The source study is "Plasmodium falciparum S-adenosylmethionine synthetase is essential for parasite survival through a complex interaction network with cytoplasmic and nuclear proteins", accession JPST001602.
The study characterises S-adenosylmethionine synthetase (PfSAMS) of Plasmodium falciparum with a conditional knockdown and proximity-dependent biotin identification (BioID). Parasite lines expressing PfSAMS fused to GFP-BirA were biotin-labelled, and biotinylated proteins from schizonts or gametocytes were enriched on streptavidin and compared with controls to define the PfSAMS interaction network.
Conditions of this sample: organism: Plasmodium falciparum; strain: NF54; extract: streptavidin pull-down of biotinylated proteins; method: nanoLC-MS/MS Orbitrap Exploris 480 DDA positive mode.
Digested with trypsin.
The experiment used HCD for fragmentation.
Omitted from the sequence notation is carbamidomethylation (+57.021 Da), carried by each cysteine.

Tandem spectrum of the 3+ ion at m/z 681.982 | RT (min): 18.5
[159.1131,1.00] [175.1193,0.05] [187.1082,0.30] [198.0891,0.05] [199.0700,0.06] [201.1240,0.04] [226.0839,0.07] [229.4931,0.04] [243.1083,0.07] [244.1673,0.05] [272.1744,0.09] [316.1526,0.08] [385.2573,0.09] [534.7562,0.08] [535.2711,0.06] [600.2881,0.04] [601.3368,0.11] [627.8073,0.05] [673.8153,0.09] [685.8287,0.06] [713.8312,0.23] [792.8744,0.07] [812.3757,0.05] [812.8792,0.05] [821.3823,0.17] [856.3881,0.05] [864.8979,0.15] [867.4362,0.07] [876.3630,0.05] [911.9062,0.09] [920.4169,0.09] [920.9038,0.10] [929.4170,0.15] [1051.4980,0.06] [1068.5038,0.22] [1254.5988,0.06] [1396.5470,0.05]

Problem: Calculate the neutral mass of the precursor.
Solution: From (m/z − 1.00728) × 3 we get 2042.924 Da.

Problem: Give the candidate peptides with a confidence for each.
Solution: SVESGGTGDSVSNHESELPR (confidence 99%)

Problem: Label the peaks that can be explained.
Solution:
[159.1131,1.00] [a2] [175.1193,0.05] [y1] [187.1082,0.30] [b2] [198.0891,0.05] [?] [199.0700,0.06] [?] [201.1240,0.04] [?] [226.0839,0.07] [?] [229.4931,0.04] [?] [243.1083,0.07] [?] [244.1673,0.05] [?] [272.1744,0.09] [y2] [316.1526,0.08] [b3] [385.2573,0.09] [y3] [534.7562,0.08] [y9^2] [535.2711,0.06] [?] [600.2881,0.04] [?] [601.3368,0.11] [y5] [627.8073,0.05] [y11^2] [673.8153,0.09] [?] [685.8287,0.06] [?] [713.8312,0.23] [y13^2] [792.8744,0.07] [y15^2] [812.3757,0.05] [y16-H2O^2] [812.8792,0.05] [y16-NH3^2] [821.3823,0.17] [y16^2] [856.3881,0.05] [y17-NH3^2] [864.8979,0.15] [y17^2] [867.4362,0.07] [y7] [876.3630,0.05] [?] [911.9062,0.09] [?] [920.4169,0.09] [y18-H2O^2] [920.9038,0.10] [y18-NH3^2] [929.4170,0.15] [y18^2] [1051.4980,0.06] [y9-NH3] [1068.5038,0.22] [y9] [1254.5988,0.06] [y11] [1396.5470,0.05] [?]

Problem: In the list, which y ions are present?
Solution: y1, y2, y3, y5, y7, y9, y11, y13, y15, y16, y17 and y18.